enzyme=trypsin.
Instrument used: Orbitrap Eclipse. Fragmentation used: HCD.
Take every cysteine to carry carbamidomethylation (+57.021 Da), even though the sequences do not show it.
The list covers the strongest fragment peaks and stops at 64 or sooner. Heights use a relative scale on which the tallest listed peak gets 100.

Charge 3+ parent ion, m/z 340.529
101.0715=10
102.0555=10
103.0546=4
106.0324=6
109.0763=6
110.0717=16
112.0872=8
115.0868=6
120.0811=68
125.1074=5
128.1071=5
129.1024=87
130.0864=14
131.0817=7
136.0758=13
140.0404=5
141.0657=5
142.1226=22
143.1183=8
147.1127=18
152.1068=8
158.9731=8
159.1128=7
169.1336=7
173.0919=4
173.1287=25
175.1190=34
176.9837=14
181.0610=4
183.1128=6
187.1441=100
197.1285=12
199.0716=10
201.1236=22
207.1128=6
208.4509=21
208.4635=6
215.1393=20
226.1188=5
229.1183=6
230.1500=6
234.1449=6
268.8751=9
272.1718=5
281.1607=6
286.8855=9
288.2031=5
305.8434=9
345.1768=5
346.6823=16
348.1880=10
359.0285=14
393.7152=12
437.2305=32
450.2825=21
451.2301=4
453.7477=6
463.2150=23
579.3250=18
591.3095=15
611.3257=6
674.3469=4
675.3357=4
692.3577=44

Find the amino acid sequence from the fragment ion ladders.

In neutral form, the 3+ precursor at m/z 340.529 has a mass of 1018.565 Da.

From the C-terminus, the y series, with water plus one proton (19.018) as its origin:
y1 147.1127: +128.0949 = K
y2 234.1449: +87.0322 = S
y3 348.1880: +114.0431 = N
y4 463.2150: +115.0270 = D
y5 591.3095: +128.0945 = K
y6 692.3577: +101.0482 = T
The last y ion falls 327.21 short of MH+, which corresponds to an unassigned stretch

Together the steps give [327.21 Da]TKDNSK, with each open stretch written as its mass.

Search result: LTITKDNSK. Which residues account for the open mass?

The gap of 327.21 is LTI, calculated 327.216.
Peptide mass: 1018.566 Da (calculated).

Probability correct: 99%
Matched peaks:
mz,ion
147.1127,y1
234.1449,y2
348.1880,y3
463.2150,y4
591.3095,y5
692.3577,y6
346.6823,y6++
453.7477,y8++
215.1393,b2
129.1024,y1-H2O
130.0864,y1-NH3
674.3469,y6-H2O
675.3357,y6-NH3
197.1285,b2-H2O
187.1441,a2
345.1768,int TKD